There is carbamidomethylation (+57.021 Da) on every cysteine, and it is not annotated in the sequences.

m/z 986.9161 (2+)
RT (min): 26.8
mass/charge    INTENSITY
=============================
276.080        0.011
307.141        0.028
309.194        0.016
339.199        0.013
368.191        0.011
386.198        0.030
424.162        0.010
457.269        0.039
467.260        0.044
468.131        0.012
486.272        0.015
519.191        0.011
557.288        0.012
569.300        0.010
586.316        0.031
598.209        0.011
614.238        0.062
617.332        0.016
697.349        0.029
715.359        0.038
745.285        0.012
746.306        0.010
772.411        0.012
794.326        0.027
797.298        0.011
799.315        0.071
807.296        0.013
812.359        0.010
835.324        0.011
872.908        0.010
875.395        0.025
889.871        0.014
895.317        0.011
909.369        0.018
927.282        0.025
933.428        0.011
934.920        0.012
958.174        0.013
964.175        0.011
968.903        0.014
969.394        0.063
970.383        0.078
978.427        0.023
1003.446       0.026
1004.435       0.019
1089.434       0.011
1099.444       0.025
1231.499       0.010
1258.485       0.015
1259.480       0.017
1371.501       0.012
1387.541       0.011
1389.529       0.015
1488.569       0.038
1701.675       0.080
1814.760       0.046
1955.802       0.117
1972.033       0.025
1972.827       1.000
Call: GTLGGVTECQGNGQCFCK
Assignment confidence: very high, 99%
Runners-up: n/a
PTMs: only the fixed ones
Molecular formula: C78H125N25O29S3
Calculated monoisotopic mass: 1971.8237 Da
Backbone bonds with an ion: 11 of 17
Protein: Laminin subunit alpha-5 (Lama5, Q61001)
Neutral mass: 1971.818 Da
Fragment annotation:
y2 +CK	307.141
y4 +CF	614.238
y6 +GQ	799.315
y8 +GN	970.383
y10 +CQ	1258.485
y11 +E	1387.541
y12 +T	1488.569
y13^2 +V	794.326
y15 +GG	1701.675
y16 +L	1814.760
b5	386.198
b7 +VT	586.316
b8 +E	715.359
b9 +C	875.395
b10 +Q	1003.446
b5-H2O	368.191
b6-H2O	467.260
b8-H2O	697.349
parent	1972.827
int. CFC	468.131
y10 13C	1259.480

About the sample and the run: Source organism: Mus musculus. Sample conditions: strain: C57BL/6; material: lung; extract: extracellular matrix. Peptides were generated by digestion with trypsin. Instrument = Q Exactive HF.